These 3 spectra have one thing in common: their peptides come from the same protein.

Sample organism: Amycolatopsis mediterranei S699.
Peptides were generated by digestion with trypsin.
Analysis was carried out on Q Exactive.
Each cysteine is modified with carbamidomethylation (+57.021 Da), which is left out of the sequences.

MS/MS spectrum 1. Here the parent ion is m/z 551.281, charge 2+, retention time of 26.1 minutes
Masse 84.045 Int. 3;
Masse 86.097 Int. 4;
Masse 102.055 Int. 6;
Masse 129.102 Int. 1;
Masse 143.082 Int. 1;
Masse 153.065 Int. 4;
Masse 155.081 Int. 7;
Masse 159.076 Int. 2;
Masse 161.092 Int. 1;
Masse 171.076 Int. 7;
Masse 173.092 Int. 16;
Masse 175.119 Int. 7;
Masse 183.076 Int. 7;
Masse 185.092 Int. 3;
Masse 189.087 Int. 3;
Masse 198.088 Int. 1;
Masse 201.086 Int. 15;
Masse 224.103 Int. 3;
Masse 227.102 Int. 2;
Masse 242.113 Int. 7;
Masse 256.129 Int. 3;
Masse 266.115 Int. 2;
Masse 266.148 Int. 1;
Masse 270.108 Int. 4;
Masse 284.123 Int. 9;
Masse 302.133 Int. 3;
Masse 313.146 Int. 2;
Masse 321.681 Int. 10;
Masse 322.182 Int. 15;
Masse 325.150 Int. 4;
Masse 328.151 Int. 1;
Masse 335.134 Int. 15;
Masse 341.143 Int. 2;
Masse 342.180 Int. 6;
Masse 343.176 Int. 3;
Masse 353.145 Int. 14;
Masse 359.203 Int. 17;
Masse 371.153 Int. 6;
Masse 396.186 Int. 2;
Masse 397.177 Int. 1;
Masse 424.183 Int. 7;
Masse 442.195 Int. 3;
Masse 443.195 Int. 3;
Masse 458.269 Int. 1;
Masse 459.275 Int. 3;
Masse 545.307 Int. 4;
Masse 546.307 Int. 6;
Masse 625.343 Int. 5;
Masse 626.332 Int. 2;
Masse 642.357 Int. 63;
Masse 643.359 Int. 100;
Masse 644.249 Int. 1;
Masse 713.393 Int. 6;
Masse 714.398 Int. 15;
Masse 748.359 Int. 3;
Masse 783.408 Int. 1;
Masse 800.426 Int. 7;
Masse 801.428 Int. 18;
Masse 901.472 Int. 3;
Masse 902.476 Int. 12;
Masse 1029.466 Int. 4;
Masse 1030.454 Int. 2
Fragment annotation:
| m/z | ion |
|---|---|
| 175.119 | y1 |
| 359.203 | y3 |
| 458.269 | y4 |
| 545.307 | y5 |
| 642.357 | y6 |
| 321.681 | y6++ |
| 713.393 | y7 |
| 800.426 | y8 |
| 901.472 | y9 |
| 201.086 | b2 |
| 302.133 | b3 |
| 342.180 | y3-NH3 |
| 183.076 | b2-H2O |
| 284.123 | b3-H2O |
| 371.153 | b4-H2O |
| 442.195 | b5-H2O |
| 102.055 | a1 |
| 173.092 | a2 |
| 256.129 | internal SAP |
| 84.045 | imm(E-H2O) |
Likeliest peptide: EATSAPSVPSR
Match probability: 99%

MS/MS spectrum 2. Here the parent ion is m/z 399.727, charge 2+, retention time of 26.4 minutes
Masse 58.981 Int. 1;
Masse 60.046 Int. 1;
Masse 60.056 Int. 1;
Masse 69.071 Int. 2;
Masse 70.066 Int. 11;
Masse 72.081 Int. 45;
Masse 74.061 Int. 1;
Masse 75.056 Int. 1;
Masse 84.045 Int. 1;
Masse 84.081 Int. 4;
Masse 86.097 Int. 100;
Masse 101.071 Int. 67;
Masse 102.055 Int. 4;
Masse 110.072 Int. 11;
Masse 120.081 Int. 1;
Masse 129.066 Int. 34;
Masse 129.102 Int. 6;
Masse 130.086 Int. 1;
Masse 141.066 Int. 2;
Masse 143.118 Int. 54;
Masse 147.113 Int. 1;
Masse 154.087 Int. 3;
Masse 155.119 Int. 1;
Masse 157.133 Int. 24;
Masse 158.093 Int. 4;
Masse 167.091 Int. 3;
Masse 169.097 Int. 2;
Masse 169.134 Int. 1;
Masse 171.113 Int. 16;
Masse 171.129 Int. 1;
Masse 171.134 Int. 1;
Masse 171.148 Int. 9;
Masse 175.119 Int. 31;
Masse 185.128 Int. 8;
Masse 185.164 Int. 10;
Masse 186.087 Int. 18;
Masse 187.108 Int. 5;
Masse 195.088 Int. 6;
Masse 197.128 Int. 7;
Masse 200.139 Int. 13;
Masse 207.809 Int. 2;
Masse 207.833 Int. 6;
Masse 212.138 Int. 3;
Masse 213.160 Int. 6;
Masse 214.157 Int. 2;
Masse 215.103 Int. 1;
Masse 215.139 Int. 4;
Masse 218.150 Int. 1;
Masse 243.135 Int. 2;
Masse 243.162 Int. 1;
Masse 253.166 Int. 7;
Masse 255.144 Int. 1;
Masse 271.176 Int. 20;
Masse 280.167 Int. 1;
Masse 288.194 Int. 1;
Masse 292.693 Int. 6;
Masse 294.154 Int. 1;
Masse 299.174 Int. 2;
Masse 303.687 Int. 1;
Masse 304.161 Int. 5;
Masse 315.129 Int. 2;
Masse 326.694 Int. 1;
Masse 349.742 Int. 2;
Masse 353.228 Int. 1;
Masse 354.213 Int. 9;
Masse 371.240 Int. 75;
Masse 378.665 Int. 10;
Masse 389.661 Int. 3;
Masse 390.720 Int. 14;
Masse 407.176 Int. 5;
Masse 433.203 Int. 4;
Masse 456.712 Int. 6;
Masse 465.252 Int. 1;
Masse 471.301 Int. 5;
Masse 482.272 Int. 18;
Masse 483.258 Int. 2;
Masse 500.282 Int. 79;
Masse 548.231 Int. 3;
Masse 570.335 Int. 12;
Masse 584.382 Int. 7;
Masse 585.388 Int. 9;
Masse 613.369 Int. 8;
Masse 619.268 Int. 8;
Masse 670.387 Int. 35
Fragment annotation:
| m/z | ion |
|---|---|
| 175.119 | y1 |
| 371.240 | y3 |
| 500.282 | y4 |
| 613.369 | y5 |
| 670.387 | y6 |
| 129.066 | b2 |
| 186.087 | b3 |
| 299.174 | b4 |
| 353.228 | y3-H2O |
| 354.213 | y3-NH3 |
| 482.272 | y4-H2O |
| 483.258 | y4-NH3 |
| 326.694 | y6-H2O++ |
| 101.071 | a2 |
| 158.093 | a3 |
| 271.176 | a4 |
| 390.720 | p-H2O++ |
| 143.118 | internal GI-CO |
| 169.134 | internal PV-CO |
| 171.113 | internal GI |
| 197.128 | internal PV |
| 215.139 | internal IE-CO |
| 243.135 | internal IE |
| 70.066 | imm(P) |
| 72.081 | imm(V) |
| 84.045 | imm(E-H2O) |
| 86.097 | imm(L/I) |
| 102.055 | imm(E) |
Likeliest peptide: GAGIEPVR
Match probability: 99%

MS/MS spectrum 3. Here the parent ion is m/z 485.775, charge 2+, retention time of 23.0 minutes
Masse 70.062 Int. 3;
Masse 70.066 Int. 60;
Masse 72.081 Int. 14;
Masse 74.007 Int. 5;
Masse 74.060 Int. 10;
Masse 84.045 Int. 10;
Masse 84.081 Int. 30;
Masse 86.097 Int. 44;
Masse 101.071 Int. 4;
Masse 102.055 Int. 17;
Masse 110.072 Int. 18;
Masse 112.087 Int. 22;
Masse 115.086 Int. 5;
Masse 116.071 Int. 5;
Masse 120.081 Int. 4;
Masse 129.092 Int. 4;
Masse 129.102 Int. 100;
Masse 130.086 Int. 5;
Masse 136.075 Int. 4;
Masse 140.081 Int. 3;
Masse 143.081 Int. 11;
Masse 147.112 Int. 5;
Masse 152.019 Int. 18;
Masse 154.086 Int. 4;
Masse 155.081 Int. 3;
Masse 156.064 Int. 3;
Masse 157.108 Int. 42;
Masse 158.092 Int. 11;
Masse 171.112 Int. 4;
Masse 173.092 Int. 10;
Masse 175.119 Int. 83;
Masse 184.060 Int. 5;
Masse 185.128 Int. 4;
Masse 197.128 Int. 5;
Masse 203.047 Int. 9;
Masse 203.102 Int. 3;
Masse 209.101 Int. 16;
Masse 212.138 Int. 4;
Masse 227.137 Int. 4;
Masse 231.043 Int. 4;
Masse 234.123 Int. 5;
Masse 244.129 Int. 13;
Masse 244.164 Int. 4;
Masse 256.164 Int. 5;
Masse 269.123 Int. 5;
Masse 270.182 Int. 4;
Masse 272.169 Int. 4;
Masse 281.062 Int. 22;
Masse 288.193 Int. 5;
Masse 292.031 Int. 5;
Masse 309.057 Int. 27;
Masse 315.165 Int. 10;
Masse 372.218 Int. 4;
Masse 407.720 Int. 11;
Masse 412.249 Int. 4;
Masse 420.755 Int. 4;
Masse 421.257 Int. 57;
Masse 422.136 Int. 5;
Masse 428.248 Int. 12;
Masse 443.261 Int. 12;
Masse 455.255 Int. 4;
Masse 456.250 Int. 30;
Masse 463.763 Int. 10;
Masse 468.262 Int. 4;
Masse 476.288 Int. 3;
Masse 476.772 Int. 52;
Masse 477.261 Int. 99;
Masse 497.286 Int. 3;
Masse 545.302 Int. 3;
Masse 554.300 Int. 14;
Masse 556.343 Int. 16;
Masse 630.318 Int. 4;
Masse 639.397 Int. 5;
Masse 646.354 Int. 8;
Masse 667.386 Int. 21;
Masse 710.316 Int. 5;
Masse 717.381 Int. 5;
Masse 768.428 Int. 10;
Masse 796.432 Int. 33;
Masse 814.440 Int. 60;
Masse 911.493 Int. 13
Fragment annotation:
| m/z | ion |
|---|---|
| 175.119 | y1 |
| 545.302 | y5 |
| 646.354 | y6 |
| 717.381 | y7 |
| 814.440 | y8 |
| 407.720 | y8++ |
| 497.286 | b5 |
| 554.300 | b6 |
| 667.386 | b7 |
| 796.432 | b8 |
| 157.108 | y1-H2O |
| 158.092 | y1-NH3 |
| 456.250 | y4-H2O |
| 315.165 | y6-NH3++ |
| 476.772 | p-H2O++ |
| 477.261 | p-NH3++ |
| 155.081 | internal AT-H2O |
| 171.112 | internal GL |
| 173.092 | internal AT |
| 244.129 | internal ATA |
| 70.066 | imm(P) |
| 74.060 | imm(T) |
| 84.045 | imm(E-H2O) |
| 86.097 | imm(L/I) |
| 102.055 | imm(E) |
| 112.087 | imm(R-NH3) |
Likeliest peptide: RPATAGLER
Match probability: 99%

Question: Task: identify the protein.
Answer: Dihydrolipoamide dehydrogenase (RAM_10650, A0A9R0U7K6).

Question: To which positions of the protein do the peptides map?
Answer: GAGIEPVR (95-102), EATSAPSVPSR (153-163), RPATAGLER (257-265).

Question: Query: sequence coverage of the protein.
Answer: 28 of 454 residues (6%).